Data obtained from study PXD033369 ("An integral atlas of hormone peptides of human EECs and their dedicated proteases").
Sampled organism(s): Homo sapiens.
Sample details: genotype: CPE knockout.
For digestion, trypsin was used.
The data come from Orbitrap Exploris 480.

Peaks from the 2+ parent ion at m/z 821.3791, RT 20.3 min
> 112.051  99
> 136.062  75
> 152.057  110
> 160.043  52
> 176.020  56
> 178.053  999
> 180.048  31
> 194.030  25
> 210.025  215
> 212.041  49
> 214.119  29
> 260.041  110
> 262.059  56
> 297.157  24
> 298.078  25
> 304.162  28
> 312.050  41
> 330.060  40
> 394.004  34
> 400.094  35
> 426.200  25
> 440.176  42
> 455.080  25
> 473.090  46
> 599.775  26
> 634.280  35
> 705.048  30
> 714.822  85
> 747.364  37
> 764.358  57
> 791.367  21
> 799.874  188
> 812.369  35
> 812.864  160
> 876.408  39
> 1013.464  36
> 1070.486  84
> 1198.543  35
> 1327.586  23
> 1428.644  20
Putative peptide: [Carbamyl]-AVTEQGHELSNEER
Confidence: 0.85
Elemental formula: C65H104N22O28 | Intensity explained: 24% | Bonds covered: 10 of 13 | Residues the ladder does not order: S10-E12, E13-R14
Marked peaks: {"304.162": "y2+", "634.280": "y5+", "747.364": "y6+", "876.408": "y7+", "1013.464": "y8+", "1070.486": "y9+", "1198.543": "y10+", "599.775": "y10++", "1327.586": "y11+", "1428.644": "y12+", "714.822": "y12++", "764.358": "y13++", "214.119": "b2+", "297.157": "b3-H2O+", "426.200": "b4-H2O+", "812.369": "precursor-H2O++", "812.864": "precursor-NH3++"}